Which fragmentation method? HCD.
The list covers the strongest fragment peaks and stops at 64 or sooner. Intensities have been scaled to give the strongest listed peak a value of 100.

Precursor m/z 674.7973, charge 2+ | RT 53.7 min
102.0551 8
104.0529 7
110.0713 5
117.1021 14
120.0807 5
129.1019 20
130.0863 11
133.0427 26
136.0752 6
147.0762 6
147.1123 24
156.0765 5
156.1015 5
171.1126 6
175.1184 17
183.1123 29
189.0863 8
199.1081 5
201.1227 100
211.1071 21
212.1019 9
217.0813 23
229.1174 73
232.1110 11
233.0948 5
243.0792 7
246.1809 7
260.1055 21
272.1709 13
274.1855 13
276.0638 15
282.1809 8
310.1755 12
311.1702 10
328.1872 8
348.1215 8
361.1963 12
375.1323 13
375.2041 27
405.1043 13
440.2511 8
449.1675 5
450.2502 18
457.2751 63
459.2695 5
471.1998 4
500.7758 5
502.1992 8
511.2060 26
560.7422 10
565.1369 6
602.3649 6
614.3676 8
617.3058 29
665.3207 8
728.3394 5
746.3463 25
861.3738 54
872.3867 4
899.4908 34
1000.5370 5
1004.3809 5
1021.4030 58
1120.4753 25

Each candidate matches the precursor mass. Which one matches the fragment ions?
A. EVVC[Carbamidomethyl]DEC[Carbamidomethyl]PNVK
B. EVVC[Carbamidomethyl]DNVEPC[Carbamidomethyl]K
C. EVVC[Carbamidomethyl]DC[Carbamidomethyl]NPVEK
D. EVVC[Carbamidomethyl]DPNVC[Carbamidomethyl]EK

Best fit: A

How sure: 99%
Peak annotations: 102.0551 (a1), 129.1019 (y1-H2O), 130.0863 (y1-NH3), 133.0427 (immonium C(cam)), 147.1123 (y1), 201.1227 (a2), 211.1071 (b2-H2O), 212.1019 (int. PN), 229.1174 (b2), 232.1110 (int. VC[Carbamidomethyl]-CO), 246.1809 (y2), 260.1055 (int. VC[Carbamidomethyl]), 276.0638 (int. C[Carbamidomethyl]D), 310.1755 (b3-H2O), 311.1702 (int. PNV), 328.1872 (b3), 375.1323 (int. VC[Carbamidomethyl]D), 405.1043 (int. C[Carbamidomethyl]DE), 440.2511 (y4-NH3), 457.2751 (y4), 471.1998 (int. C[Carbamidomethyl]PNV), 502.1992 (y8-H2O(2+)), 511.2060 (y8(2+)), 560.7422 (y9(2+)), 565.1369 (int. C[Carbamidomethyl]DEC[Carbamidomethyl]), 617.3058 (y5), 728.3394 (y6-H2O), 746.3463 (y6), 861.3738 (y7), 1004.3809 (y8-NH3), 1021.4030 (y8), 1120.4753 (y9)
Likely also present: SEMTPEELQKR (2+, m/z 674.33): 175.1184 (y1), 217.0813 (b2), 348.1215 (b3), 449.1675 (b4), 899.4908 (y7), 1000.5370 (y8)